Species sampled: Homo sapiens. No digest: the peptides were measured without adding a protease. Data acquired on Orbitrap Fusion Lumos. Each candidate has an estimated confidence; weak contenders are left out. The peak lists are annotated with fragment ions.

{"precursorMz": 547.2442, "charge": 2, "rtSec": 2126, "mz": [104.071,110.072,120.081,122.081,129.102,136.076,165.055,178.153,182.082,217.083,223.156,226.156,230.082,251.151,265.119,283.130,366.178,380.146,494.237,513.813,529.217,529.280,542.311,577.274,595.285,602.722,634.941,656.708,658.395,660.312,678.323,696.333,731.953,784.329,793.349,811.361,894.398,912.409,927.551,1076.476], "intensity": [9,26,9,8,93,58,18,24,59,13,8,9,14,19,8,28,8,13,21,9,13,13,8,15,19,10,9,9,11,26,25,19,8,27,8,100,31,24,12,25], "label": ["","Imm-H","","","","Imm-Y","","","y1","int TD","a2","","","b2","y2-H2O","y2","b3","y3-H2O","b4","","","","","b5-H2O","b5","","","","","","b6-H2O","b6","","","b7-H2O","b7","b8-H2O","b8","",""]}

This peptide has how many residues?
It has 9 residues.

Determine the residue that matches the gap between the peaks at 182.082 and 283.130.
A difference of 101.048 is observed; it matches threonine (T), residue mass 101.048.

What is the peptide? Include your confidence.
- HLDQTTDTY, 99%

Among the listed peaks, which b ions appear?
b2, b3, b4, b5, b6, b7 and b8.

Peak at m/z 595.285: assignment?
The m/z 595.285 peak is b5, meaning the first 5 residues (HLDQT), charge 1+.

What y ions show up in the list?
y1 and y2.

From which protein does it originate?
Separin (ESPL1, Q14674), residues 845 to 853.